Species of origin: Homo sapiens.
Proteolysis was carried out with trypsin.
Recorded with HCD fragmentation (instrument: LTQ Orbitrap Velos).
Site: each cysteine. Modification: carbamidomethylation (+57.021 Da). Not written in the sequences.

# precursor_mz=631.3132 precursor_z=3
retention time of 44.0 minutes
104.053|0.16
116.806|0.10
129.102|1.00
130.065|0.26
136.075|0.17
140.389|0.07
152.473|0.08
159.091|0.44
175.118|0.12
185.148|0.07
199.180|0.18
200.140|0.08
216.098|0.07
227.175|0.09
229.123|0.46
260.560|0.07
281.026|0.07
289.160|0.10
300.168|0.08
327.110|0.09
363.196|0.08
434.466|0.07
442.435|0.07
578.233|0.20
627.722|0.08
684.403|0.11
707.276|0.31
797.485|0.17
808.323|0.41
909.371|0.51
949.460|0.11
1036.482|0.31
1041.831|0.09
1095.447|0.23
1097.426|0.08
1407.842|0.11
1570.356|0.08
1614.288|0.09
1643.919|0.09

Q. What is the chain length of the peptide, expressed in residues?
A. 16 residues long.

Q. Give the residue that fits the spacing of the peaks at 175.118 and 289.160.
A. Difference 114.042, in line with asparagine (N) (residue mass 114.043).

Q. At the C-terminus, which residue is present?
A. Arginine (R)

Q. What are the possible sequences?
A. AKGDKIAIWTTECENR
Match confidence: 0.98

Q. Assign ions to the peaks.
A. Imm-W (159.09), y1+ (175.12), b2+ (200.14), y2+ (289.16), y4+ (578.23), b7+ (684.40), y5+ (707.28), b8+ (797.49), y6+ (808.32), y7+ (909.37), y8+ (1095.45)

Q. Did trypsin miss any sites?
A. The peptide has 2, after K2 and K5.